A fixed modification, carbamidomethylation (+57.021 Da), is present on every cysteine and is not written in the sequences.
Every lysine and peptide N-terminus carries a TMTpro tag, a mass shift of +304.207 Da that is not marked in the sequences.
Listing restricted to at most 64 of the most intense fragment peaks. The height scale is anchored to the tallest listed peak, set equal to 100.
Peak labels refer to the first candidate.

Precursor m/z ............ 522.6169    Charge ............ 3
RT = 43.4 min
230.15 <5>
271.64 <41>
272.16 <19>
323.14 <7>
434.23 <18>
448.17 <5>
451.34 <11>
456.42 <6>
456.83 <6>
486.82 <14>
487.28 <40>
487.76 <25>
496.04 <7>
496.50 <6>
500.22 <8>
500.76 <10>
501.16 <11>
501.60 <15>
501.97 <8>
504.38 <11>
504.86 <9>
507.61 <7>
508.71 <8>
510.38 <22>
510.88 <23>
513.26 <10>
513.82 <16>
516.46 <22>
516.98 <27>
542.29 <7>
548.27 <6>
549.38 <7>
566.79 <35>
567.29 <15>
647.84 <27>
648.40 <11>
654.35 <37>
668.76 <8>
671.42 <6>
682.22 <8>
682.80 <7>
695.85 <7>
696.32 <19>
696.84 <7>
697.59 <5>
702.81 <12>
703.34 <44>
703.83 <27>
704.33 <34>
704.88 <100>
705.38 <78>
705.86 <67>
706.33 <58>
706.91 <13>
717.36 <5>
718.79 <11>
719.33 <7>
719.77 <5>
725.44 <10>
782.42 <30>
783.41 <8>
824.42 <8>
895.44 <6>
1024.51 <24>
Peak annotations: 272.16 y2, 542.29 y4, 271.64 y4++, 671.42 y5, 456.83 y8++, 566.79 y10++, 434.23 b1, 654.35 b3, 725.44 b4, 782.42 b5, 895.44 b6, 1024.51 b7, 513.26 b7++, 647.84 b9++, 696.32 b10++, 824.42 y7-NH3, 516.98 prec-H2O+++, 783.41 b5 isotope
Best candidate: EYGAGLENRPR
Estimated confidence: 99%
Mods: only the fixed ones
Chemical formula: C61[13C]7H109N19[15N]2O21
Monoisotopic mass: 1564.8282 Da
Matched intensity: 29%
Backbone bonds with an ion: 8 of 10
Protein's organism: Streptomyces formicae

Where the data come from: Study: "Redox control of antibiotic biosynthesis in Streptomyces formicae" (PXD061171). Organism(s): Streptomyces formicae. Conditions of this sample: material: whole-cell biomass; medium: SFM agar; time: 5 days growth. Peptides were generated by digestion with trypsin. Instrument = Orbitrap Eclipse; fragmentation = CID. Fragment masses are of low resolution, good to about 0.5 m/z.